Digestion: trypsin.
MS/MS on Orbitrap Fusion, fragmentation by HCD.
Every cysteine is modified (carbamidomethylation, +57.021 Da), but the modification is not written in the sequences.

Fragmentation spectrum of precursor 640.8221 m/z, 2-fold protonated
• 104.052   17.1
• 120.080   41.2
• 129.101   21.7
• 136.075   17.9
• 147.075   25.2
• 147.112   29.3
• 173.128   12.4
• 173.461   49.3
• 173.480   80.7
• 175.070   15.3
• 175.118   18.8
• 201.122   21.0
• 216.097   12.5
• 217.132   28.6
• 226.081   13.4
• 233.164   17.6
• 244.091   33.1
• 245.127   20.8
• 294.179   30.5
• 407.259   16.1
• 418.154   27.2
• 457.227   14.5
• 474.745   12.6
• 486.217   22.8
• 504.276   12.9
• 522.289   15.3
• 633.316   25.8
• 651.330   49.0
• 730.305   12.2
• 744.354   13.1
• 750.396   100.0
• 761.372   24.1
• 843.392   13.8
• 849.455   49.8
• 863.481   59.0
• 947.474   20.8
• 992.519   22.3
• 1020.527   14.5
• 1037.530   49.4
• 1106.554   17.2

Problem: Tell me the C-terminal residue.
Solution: Lysine, written K.

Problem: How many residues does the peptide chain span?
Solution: Its length is 11 residues.

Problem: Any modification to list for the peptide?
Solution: No, nothing to report.

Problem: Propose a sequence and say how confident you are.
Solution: SSNELVEDLFK
Certainty: 99%
Other candidates: -

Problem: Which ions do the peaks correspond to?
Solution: 750.396 is y6, 863.481 is y7, 651.330 is y5, 120.080 is imm F, 244.091 is internal NE, 294.179 is y2, 147.112 is y1, 418.154 is b4, 633.316 is y5-18, 147.075 is a2, 992.519 is y8, 129.101 is y1-18, 1106.554 is y9, 407.259 is y3, 522.289 is y4, 175.070 is b2, 457.227 is internal LVED, 226.081 is internal NE-18, 504.276 is y4-18, 216.097 is internal NE-28